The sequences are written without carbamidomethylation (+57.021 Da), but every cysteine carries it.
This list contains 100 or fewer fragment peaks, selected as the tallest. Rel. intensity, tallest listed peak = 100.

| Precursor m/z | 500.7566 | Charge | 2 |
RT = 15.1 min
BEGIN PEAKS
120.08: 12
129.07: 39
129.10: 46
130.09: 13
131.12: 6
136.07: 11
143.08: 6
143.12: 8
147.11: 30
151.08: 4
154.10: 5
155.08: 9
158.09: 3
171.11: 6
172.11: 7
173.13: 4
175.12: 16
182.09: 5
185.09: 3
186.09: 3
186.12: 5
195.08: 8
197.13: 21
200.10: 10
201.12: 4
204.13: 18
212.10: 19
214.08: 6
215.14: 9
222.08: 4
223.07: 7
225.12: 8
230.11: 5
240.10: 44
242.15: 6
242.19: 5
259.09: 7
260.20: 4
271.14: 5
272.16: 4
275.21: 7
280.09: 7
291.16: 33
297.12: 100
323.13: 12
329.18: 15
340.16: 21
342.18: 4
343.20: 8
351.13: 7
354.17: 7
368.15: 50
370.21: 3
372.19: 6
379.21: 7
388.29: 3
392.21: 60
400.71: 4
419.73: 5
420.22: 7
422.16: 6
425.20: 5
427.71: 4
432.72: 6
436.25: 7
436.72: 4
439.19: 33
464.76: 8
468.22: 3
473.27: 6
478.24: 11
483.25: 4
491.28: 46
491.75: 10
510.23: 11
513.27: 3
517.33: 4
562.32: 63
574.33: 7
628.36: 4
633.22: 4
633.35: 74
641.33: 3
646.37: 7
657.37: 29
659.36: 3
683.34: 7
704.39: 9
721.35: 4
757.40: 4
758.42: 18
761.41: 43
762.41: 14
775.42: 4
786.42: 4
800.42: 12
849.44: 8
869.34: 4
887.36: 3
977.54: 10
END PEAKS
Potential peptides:
- [Gln->pyro-Glu]-QQGAAAVTSGK [0.99]
Mods: cyclisation to pyroglutamate on the N-terminus; Molecular formula: C41H69N13O16; Monoisotopic mass: 999.4985 Da; Precursor mass error: +0.1 ppm; Matched intensity: 67%; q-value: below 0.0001; Protein match: RRM domain-containing protein (hrpr-1, Q9NLD1); Residues: 141-151; Measured neutral mass: 999.499 Da
Peak identities: {"y1": 147.11, "y2": 204.13, "y3": 291.16, "y4": 392.21, "y5": 491.28, "y6": 562.32, "y7": 633.35, "y8": 704.39, "y9": 761.41, "b2": 240.10, "b3": 297.12, "b4": 368.15, "b5": 439.19, "b6": 510.23, "y1-18": 129.10, "y1-17": 130.09, "y2-18": 186.12, "y5-18": 473.27, "y10-17(2+)": 436.72, "b2-18": 222.08, "b2-17": 223.07, "b3-17": 280.09, "b4-17": 351.13, "b5-17": 422.16, "a2": 212.10, "a4": 340.16, "precursor-18(2+)": 491.75, "int(GA)": 129.07, "int(AA)": 143.08, "int(AV-28)": 143.12, "int(QG-28)": 158.09, "int(AV)": 171.11, "int(VT-28)": 173.13, "int(QG)": 186.09, "int(GAA)": 200.10, "int(VT)": 201.12, "int(AAV)": 242.15, "int(GAAA)": 271.14, "int(AVT)": 272.16, "int(AAVT)": 343.20}

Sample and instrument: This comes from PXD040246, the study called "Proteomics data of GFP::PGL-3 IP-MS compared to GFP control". The sample under study is from Caenorhabditis elegans. The digesting enzyme was trypsin. MS/MS on Orbitrap Exploris 480, fragmentation by HCD.